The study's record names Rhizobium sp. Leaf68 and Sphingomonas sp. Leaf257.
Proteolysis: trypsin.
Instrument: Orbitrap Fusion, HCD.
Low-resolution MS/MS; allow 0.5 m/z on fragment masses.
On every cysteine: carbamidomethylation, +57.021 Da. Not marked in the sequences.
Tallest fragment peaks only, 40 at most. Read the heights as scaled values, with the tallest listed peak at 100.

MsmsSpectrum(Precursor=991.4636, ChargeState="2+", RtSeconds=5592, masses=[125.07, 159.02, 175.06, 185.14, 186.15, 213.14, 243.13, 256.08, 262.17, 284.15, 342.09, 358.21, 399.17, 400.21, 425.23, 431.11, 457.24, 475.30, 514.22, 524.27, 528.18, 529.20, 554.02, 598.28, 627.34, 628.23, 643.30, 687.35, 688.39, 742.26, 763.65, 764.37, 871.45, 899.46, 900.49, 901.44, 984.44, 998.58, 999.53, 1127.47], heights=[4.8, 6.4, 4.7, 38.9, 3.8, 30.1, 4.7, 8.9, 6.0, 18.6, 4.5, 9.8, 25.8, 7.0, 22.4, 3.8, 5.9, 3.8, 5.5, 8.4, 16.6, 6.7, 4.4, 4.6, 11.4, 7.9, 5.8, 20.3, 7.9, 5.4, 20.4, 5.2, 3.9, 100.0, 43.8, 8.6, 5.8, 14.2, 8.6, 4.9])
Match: VLEDPWDEVPDYVYSR
Match confidence: 0.99
PTMs: none
Molecular formula: C91H128N20O30
Monoisotopic mass: 1980.9105 Da
Error: +1.1 ppm
Residues whose order the peaks leave open: V1-L2, P5-D7, P10-D11
Peak annotations: [(159.02, "immonium W"), (175.06, "y1"), (185.14, "a2"), (213.14, "b2"), (262.17, "y2"), (342.09, "b3"), (425.23, "y3"), (457.24, "b4"), (524.27, "y4"), (687.35, "y5"), (688.39, "y5 isotope"), (763.65, "y12^2"), (899.46, "y7"), (900.49, "y7 isotope"), (984.44, "b8"), (998.58, "y8"), (999.53, "y8 isotope"), (1127.47, "y9")]